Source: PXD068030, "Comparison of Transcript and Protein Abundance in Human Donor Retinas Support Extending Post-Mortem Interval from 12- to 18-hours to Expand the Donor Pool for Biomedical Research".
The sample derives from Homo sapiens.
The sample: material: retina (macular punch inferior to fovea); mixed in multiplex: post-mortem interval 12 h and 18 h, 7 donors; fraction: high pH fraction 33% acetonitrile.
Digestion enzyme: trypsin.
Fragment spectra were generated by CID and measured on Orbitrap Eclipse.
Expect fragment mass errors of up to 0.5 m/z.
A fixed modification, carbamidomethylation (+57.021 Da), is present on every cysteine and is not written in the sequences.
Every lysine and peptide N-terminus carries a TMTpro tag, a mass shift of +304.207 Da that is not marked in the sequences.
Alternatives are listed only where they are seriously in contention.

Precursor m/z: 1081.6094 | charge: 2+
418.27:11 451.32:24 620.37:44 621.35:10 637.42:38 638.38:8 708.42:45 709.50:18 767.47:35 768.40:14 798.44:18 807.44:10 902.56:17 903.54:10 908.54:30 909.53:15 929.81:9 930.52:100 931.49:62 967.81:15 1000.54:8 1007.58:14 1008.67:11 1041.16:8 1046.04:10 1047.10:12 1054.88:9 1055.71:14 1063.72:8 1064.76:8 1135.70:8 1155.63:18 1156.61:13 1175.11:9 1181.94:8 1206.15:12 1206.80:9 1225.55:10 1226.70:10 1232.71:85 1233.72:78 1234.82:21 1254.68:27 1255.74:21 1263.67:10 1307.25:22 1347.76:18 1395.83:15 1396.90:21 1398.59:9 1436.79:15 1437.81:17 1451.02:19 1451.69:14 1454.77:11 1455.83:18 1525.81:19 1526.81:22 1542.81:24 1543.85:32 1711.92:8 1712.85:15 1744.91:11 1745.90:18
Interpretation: ISDFYPGAVTVAWK
Confidence in the match: 0.99
Other candidates: none
Elemental formula: C91[13C]14H158N18[15N]4O26
Calculated monoisotopic mass: 2161.2069 Da
Precursor mass error: -1.2 ppm
Explained intensity: 69%
Identified fragments: 930.52 b5, 1232.71 y9, 1233.72 y9 13C, 931.49 b5 13C, 708.42 y3, 620.37 b3, 637.42 y2, 767.47 b4, 908.54 y5, 1254.68 b9, 1542.81 y11, 451.32 y1, 1526.81 b12 13C, 1255.74 b9 13C, 1525.81 b12, 709.50 y3 13C, 1155.63 b8, 902.56 a5, 1395.83 y10, 909.53 y5 13C, 1436.79 b11-18, 1007.58 y6, 768.40 b4 13C, 1156.61 b8 13C, 1008.67 y6 13C, 1744.91 y13, 1454.77 b11, 418.27 b1, 621.35 b3 13C, 807.44 y4, 1226.70 a9, 638.38 y2 13C, 1711.92 b13, 1135.70 y8